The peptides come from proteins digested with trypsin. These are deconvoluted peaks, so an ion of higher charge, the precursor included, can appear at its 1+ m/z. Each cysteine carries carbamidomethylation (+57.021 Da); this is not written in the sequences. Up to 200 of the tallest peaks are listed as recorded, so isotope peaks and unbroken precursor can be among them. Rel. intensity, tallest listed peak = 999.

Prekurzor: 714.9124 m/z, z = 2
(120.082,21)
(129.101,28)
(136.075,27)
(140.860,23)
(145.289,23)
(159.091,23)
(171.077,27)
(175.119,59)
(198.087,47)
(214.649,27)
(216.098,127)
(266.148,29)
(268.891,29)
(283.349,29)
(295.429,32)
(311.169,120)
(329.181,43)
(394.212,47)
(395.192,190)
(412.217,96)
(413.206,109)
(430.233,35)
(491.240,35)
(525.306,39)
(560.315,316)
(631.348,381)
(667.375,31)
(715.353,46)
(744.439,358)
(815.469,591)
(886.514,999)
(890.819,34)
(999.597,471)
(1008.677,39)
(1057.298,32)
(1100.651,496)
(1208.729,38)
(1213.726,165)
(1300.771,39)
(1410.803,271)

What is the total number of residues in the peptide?
A total of 14 residues.

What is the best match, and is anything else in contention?
#1 QSLTLAALAGSQLR (very strong, 99%)

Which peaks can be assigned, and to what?
175.119: y1; 560.315: y5; 631.348: y6; 744.439: y7; 815.469: y8; 886.514: y9; 999.597: y10; 1100.651: y11; 1213.726: y12; 1300.771: y13; 216.098: b2; 329.181: b3; 430.233: b4; 198.087: b2-H2O; 311.169: b3-H2O; 412.217: b4-H2O; 413.206: b4-NH3; 525.306: b5-H2O; 667.375: b7-H2O

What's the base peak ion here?
The ion y9 accounts for m/z 886.514: the last 9 residues (AALAGSQLR), charge 1+.

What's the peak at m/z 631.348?
m/z 631.348 is assigned as y6, that is, the last 6 residues (AGSQLR), charge 1+.

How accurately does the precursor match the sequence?
Taking 714.9121 as the calculated m/z, the error equals +0.4 ppm.